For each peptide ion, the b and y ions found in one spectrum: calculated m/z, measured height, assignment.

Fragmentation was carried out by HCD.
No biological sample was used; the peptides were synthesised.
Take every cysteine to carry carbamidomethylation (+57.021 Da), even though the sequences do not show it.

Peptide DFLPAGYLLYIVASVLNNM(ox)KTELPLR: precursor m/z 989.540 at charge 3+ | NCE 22
175.119/1 y1
263.103/24 b2
376.187/12 b3
544.277/2 b5
601.298/2 b6
764.361/1 b7
801.438/4 y14++
907.514/2 y16++
990.529/100 b9
1045.588/3 y18++
1102.130/4 y19++
1183.661/3 y20++
1212.172/6 y21++
1247.691/3 y22++
1296.217/37 y23++

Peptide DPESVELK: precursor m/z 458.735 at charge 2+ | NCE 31
147.113/66 y1
213.087/34 b2
260.197/39 y2
342.130/9 b3
389.239/14 y3
401.221/100 y7++
488.308/9 y4
575.340/54 y5
704.383/56 y6

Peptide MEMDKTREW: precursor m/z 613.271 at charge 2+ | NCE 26
205.097/13 y1
261.090/89 b2
392.131/12 b3
417.709/7 y6++
446.704/7 b7++
483.229/100 y7++
490.241/12 y3
507.158/18 b4
511.226/30 b8++
547.750/47 y8++
591.289/42 y4
719.383/36 y5
834.410/43 y6
965.451/92 y7
1094.494/20 y8

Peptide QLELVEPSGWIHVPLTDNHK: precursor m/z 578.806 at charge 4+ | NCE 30
147.113/5 y1
242.150/17 b2
243.129/19 y6+++
371.193/23 b3
398.215/11 y3
412.717/37 y7++
484.277/41 b4
530.780/4 y9++
534.279/32 y14+++
583.345/34 b5
614.289/17 y5
680.362/20 y11++
708.873/16 y12++
712.388/12 b6
752.389/32 y13++
800.915/93 y14++
824.426/100 y7
865.436/4 y15++
923.495/14 y8
1060.553/17 y9